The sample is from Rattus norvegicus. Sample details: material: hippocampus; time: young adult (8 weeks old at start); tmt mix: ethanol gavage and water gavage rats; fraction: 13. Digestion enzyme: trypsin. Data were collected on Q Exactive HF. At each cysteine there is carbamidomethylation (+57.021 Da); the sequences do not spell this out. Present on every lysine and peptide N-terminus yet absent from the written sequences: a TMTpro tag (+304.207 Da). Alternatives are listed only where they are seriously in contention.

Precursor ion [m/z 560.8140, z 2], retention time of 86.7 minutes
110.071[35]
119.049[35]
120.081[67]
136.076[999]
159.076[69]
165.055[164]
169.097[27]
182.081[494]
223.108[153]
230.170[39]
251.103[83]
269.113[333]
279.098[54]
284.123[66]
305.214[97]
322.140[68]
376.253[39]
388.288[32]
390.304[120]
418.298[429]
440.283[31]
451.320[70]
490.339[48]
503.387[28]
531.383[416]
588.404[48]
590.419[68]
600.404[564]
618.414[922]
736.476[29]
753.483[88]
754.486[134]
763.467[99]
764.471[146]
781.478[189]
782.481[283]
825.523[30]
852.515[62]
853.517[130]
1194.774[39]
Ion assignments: [(182.081, "y1 +Y"), (269.113, "y2 +S"), (418.298, "b1 +L"), (531.383, "b2 +L"), (618.414, "b3 +S"), (781.478, "b4 +Y"), (852.515, "b5 +A"), (251.103, "y2-H2O"), (322.140, "y3-H2O"), (600.404, "b3-H2O"), (763.467, "b4-H2O"), (390.304, "a1"), (503.387, "a2"), (590.419, "a3"), (753.483, "a4"), (159.076, "AS internal"), (136.076, "imm. Y"), (305.214, "whole tag")]
Potential peptides:
1. LLSYASY | almost certain, 99%
Mods: only the fixed ones
Elemental formula: C47[13C]7H82N8[15N]2O15
Theoretical neutral mass: 1119.6137 Da
Explained intensity: 75%
Cleavages seen: 6 of 6
Protein: MICOS complex subunit MIC60 (Immt, A0A8I6A9C1)
Residues: 691-697
Order not fixed by the main ion series: none